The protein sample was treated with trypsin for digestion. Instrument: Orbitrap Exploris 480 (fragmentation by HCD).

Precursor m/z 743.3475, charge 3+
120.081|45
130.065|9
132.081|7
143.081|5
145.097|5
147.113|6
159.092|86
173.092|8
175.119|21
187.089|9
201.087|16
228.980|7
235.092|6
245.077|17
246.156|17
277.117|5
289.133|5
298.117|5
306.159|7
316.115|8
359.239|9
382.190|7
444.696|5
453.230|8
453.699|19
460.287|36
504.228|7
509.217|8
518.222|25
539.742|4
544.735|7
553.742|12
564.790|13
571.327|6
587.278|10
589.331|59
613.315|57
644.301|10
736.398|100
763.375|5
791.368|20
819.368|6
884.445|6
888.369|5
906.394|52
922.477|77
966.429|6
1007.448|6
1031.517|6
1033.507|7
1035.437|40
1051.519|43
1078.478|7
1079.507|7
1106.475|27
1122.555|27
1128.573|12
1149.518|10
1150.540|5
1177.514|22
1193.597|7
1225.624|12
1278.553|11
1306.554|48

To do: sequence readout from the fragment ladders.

Precursor record: m/z 743.3475 | charge 3+ | neutral mass 2227.021 Da.

y ions in order from the C-terminus, measured from water plus a proton (19.018):
y1 175.119: +156.101 = R
y2 246.156: +71.037 = A
y3 359.239: +113.083 = L/I
y4 460.287: +101.048 = T
y5 589.331: +129.044 = E
y6 736.398: +147.067 = F
y7 922.477: +186.079 = W
y8 1051.519: +129.042 = E
y9 1122.555: +71.036 = A
y10 1193.597: +71.042 = A
From: last y ion; to: whole peptide (MH+); difference: 1034.43 = a gap that this step does not resolve

Series: b; read from: N-terminus; start: a proton (1.007):
b2 173.092: +172.085 = possibly A + T
b(n) 587.278: +414.186 = a gap that this step does not resolve
b(n) 644.301: +57.023 = G
b(n) 791.368: +147.067 = F
b(n) 906.394: +115.026 = D
b(n) 1035.437: +129.043 = E
b(n) 1106.475: +71.038 = A
b(n) 1177.514: +71.039 = A
b(n) 1306.554: +129.040 = E

Together the steps give [gap 172.085][gap 414.186]GFDEAAEWFETLAR, with each open stretch written as its mass. L stands for leucine or isoleucine, which have the same mass.

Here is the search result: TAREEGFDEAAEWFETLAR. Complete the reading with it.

172.085 Da is TA, whose residues add up to 172.085.
414.186 Da is REE, whose residues add up to 414.186.
Calculated mass 2227.018 Da; observed 2227.021 Da.

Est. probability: 0.99
Ion assignments: 175.119 -> y1, 246.156 -> y2, 359.239 -> y3, 460.287 -> y4, 589.331 -> y5, 736.398 -> y6, 922.477 -> y7, 1051.519 -> y8, 1122.555 -> y9, 1193.597 -> y10, 173.092 -> b2, 587.278 -> b5, 644.301 -> b6, 791.368 -> b7, 906.394 -> b8, 453.699 -> b8++, 1035.437 -> b9, 518.222 -> b9++, 1106.475 -> b10, 553.742 -> b10++, 1177.514 -> b11, 1306.554 -> b12, 453.230 -> y7-NH3++, 1033.507 -> y8-H2O, 444.696 -> b8-H2O++, 509.217 -> b9-H2O++, 544.735 -> b10-H2O++, 145.097 -> a2, 763.375 -> a7, 1007.448 -> a9, 1078.478 -> a10, 1149.518 -> a11, 1278.553 -> a12, 143.081 -> internal AA, 201.087 -> internal EA, 245.077 -> internal DE, 277.117 -> internal FE, 316.115 -> internal EEG, 120.081 -> imm. F, 159.092 -> imm. W